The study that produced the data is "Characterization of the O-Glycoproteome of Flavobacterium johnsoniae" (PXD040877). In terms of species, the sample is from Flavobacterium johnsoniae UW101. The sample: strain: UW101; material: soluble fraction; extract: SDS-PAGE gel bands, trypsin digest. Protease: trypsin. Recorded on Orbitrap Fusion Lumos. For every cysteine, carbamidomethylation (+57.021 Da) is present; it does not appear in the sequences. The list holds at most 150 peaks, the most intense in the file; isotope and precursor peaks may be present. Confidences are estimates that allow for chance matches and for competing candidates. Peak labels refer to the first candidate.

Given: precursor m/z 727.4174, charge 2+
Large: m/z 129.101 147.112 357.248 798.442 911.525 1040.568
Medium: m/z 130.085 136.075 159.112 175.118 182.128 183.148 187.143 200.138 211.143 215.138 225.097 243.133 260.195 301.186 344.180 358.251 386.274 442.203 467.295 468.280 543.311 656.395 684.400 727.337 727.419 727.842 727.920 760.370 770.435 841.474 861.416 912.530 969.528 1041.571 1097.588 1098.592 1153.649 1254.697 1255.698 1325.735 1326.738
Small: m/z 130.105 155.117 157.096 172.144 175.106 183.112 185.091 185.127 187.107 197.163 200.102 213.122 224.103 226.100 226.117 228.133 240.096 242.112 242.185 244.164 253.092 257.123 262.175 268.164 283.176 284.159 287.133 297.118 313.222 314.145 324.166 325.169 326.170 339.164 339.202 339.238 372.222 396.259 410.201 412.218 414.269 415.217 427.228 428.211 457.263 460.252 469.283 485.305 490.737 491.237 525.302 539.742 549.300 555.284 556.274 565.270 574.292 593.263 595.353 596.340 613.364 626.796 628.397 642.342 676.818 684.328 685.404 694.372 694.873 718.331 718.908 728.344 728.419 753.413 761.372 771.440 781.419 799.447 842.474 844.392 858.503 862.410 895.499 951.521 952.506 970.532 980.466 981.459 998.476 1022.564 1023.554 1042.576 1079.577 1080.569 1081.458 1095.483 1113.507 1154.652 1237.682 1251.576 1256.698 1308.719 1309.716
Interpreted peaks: y1 = 147.112 | y2 = 260.195 | y3 = 357.248 | y4 = 485.305 | y5 = 613.364 | y6 = 684.400 | y7 = 798.442 | y8 = 911.525 | y9 = 1040.568 | y10 = 1153.649 | y11 = 1254.697 | y12 = 1325.735 | b2 = 200.138 | b3 = 301.186 | b4 = 414.269 | b5 = 543.311 | b6 = 656.395 | b7 = 770.435 | b8 = 841.474 | b9 = 969.528 | b10 = 1097.588 | b10 2+ = 549.300 | y1-H2O = 129.101 | y1-NH3 = 130.085 | y2-H2O = 242.185 | y3-H2O = 339.238 | y4-H2O = 467.295 | y4-NH3 = 468.280 | y5-NH3 = 596.340 | y7-NH3 = 781.419 | y9-H2O = 1022.564 | y11-NH3 = 1237.682 | y12-NH3 = 1308.719 | b2-H2O = 182.128 | b2-NH3 = 183.112 | b3-H2O = 283.176 | b3-NH3 = 284.159 | b4-H2O = 396.259 | b5-H2O = 525.302 | b7-NH3 = 753.413 | b9-H2O = 951.521 | b9-NH3 = 952.506 | b10-H2O = 1079.577 | b10-NH3 = 1080.569 | a2 = 172.144 | a4 = 386.274 | a6 = 628.397 | p-NH3 2+ = 718.908 | p 2+ = 727.419 | int. PI-CO = 183.148 | int. TI-CO = 187.143 | int. AQ = 200.102 | int. PI = 211.143 | int. TI = 215.138 | int. QP = 226.117 | int. IN = 228.133 | int. IE = 243.133 | int. QQ = 257.123 | int. NAQ = 314.145 | int. TIE-H2O = 326.170 | int. QPI = 339.202 | int. TIE = 344.180 | int. ATIE = 415.217 | int. INAQ = 427.228 | int. EINA = 428.211 | int. NAQQ = 442.203 | int. TIEI = 457.263 | y1-H2O iso1 = 130.105 | y3 iso1 = 358.251 | y4-NH3 iso1 = 469.283 | y6 iso1 = 685.404 | p 2+ iso1 = 727.920 | p 2+ iso2 = 728.419 | b7 iso1 = 771.440 | y7 iso1 = 799.447 | b8 iso1 = 842.474 | y8 iso1 = 912.530 | b9 iso1 = 970.532 | y9 iso1 = 1041.571 | y9 iso2 = 1042.576 | b10 iso1 = 1098.592 | y10 iso1 = 1154.652 | y11 iso1 = 1255.698 | y11 iso2 = 1256.698 | y12-NH3 iso1 = 1309.716 | y12 iso1 = 1326.738
Interpretation: KATIEINAQQPIK
Reliability: 99%
Theoretical neutral mass: 1452.8300 Da | Mass error: -6.7 ppm | Share of listed intensity explained: 72% | Bond coverage: 12 of 12 | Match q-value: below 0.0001 | Protein match: Candidate alpha-glucosidase Glycoside hydrolase family 97 (Fjoh_1209, A5FKN5) | Species: Flavobacterium johnsoniae | Measured neutral mass: 1452.820 Da | Residues whose order the peaks leave open: none